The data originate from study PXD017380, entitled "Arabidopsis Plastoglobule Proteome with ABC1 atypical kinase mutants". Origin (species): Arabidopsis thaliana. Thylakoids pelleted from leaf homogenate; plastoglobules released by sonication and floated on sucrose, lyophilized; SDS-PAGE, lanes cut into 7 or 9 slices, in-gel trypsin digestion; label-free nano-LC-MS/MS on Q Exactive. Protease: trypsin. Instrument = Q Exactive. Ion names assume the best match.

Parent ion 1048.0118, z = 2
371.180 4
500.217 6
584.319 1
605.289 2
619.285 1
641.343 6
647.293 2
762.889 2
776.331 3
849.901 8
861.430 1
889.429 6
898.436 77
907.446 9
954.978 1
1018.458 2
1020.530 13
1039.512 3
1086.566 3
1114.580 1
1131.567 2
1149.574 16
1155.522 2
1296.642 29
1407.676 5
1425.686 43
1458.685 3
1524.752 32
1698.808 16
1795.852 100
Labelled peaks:
m/z 500.217: PC[+71.0371]VE internal
m/z 584.319: y4
m/z 641.343: y5
m/z 647.293: PC[+71.0371]VEF internal
m/z 762.889: y12 2+
m/z 776.331: PC[+71.0371]VEFE internal
m/z 849.901: y13 2+
m/z 889.429: y7-H2O
m/z 898.436: y14 2+
m/z 907.446: y7
m/z 954.978: y15 2+
m/z 1020.530: y8
m/z 1131.567: y9-H2O
m/z 1149.574: y9
m/z 1296.642: y10
m/z 1407.676: y11-H2O
m/z 1425.686: y11
m/z 1524.752: y12
m/z 1698.808: y13
m/z 1795.852: y14
Candidate: WIPC[+71.0371]VEFELEHGFVYR [0.90]
Mods: propionamide on C4
Molecular formula: C100H139N23O25S
Mass error: +2.7 ppm
Explained intensity: 94%
Backbone bonds with an ion: 11 of 15
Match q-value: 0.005